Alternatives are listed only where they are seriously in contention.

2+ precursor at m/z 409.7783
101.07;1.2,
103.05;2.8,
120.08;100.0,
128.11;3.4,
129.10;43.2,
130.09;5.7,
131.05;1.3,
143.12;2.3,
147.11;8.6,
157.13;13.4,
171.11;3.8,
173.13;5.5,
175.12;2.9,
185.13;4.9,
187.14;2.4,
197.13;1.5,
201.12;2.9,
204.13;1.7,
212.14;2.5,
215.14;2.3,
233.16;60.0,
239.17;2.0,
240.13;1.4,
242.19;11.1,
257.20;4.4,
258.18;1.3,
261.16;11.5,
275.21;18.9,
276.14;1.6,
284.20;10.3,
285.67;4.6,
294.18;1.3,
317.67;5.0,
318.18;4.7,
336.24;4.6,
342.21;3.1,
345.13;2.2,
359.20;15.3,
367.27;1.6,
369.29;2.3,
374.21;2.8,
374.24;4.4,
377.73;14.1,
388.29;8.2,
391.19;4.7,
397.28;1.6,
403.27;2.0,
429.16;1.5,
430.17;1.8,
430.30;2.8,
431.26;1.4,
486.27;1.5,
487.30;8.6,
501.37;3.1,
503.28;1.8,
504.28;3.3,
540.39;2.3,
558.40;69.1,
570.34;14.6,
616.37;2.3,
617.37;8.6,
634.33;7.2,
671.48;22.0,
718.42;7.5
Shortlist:
1. FLGLIKK - fairly confident, 95%
Formula: C41H71N9O8; Error: -0.6 ppm; Explained intensity: 69%; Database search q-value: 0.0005
Peak annotations:
  147.11 y1
  275.21 y2
  388.29 y3
  501.37 y4
  558.40 y5
  671.48 y6
  336.24 y6^2
  261.16 b2
  318.18 b3
  431.26 b4
  129.10 y1-18
  130.09 y1-17
  257.20 y2-18
  258.18 y2-17
  233.16 a2
  403.27 a4
  143.12 LG-28 internal
  171.11 LG internal
  242.19 IK internal
  284.20 LGL internal
  397.28 LGLI internal
  120.08 imm. F

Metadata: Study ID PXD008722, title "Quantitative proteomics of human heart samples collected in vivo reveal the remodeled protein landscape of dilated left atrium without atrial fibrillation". organism=Homo sapiens. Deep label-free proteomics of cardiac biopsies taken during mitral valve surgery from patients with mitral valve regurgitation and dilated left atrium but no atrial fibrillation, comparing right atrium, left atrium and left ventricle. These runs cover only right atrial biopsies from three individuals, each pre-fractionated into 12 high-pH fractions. Sample details: material: right atrium biopsy; clinical group: mitral valve regurgitation; fraction: 8. The proteins had been digested by trypsin. The mass spectrometer used was Q Exactive, with HCD as the fragmentation method.